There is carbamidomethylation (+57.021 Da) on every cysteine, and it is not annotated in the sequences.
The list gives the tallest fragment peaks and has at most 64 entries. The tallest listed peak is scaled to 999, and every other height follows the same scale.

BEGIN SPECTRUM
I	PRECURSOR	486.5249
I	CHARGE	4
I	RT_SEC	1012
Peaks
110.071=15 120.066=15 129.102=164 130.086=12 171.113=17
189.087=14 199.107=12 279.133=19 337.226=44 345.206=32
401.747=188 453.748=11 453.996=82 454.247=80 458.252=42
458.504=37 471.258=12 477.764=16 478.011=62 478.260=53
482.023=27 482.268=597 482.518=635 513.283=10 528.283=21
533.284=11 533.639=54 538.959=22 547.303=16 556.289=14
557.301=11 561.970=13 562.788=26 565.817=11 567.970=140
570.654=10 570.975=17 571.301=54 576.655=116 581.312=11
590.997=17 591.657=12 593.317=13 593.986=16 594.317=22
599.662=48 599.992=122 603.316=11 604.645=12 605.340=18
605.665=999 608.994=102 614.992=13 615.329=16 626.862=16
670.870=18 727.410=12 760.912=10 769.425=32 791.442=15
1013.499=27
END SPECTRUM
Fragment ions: 337.226 y5 2+ | 401.747 y6 2+ +E | 565.817 y9 2+ +QAE | 533.639 y13 3+ | 576.655 y14 3+ +E | 605.665 y15 3+ +S | 471.258 b8 2+ | 571.301 b10 2+ +AE | 528.283 b13 3+ +ERR | 557.301 y9-NH3 2+ | 670.870 y11-NH3 2+ | 727.410 y12-NH3 2+ | 791.442 y13-NH3 2+ | 199.107 b2-NH3 | 562.788 b10-NH3 2+ | 482.023 p-H2O 4+ | 482.268 p-NH3 4+ | 482.518 p-NH3 4+ iso1
Putative peptide: KSEQIRAQAEERRKTL
Probability correct: 0.99
Precursor mass error: -0.2 ppm | Matched intensity: 66% | Cleavages seen: 8 of 15 | Residues the ladder does not order: Q4-A7, A9-E10, K14-L16

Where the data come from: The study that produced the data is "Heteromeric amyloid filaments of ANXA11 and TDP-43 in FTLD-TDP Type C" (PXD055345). The sample derives from Homo sapiens. Recorded for this sample: material: prefrontal cortex, sarkosyl-insoluble filament extract; clinical group: FTLD-TDP type C; extract: sarkosyl-insoluble, chymotrypsin digest; fraction: 3. Proteins were cut into peptides with chymotrypsin. MS2 spectra: HCD, acquired on Q Exactive Plus.